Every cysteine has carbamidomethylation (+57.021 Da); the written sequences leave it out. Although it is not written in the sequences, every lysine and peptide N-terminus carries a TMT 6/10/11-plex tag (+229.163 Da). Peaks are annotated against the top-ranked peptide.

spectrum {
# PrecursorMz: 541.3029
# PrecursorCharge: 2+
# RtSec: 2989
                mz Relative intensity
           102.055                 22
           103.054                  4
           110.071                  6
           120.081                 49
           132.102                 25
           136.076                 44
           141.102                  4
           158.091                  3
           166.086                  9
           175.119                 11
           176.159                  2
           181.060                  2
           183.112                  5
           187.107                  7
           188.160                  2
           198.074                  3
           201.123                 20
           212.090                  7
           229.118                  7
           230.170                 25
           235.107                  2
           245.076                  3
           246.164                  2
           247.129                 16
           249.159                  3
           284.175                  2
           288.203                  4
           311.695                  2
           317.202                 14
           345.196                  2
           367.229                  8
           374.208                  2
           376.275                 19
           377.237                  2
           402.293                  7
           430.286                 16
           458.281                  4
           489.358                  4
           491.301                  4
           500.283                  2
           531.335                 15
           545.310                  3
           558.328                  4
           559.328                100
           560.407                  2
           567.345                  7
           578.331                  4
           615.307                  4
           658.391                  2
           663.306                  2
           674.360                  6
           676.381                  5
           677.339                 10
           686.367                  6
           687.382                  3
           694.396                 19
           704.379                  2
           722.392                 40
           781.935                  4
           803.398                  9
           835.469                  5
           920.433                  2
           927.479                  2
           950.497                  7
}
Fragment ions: 132.10 y1 +L; 247.13 y2 +D; 317.20 b1 +S; 430.29 b2 +L; 559.33 b3 +E; 722.39 b4 +Y; 835.47 b5 +L; 950.50 b6 +D; 229.12 y2-H2O; 704.38 b4-H2O; 402.29 a2; 531.34 a3; 694.40 a4; 102.06 immonium E; 136.08 immonium Y; 230.17 cleaved tag
Best hit: SLEYLDL (high, 95%)
Mods: only the fixed ones | Error: +0.6 ppm | Bond coverage: 6 of 6 | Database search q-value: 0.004 | Precursor neutral mass: 1080.591 Da | Specificity: one end was not made by the enzyme | Stretches of unproven order: none

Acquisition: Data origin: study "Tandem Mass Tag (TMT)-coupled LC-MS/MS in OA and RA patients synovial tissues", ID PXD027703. The sample was sourced from Homo sapiens. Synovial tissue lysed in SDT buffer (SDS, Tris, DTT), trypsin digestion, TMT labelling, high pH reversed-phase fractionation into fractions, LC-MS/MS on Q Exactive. Recorded for this sample: run type: fraction series; material: synovial tissue; mixed groups: rheumatoid arthritis pools and osteoarthritis pools; extract: high pH reversed-phase peptide fraction. Digestion protease: trypsin. Mass spectrometer: Q Exactive. Fragmentation method: HCD.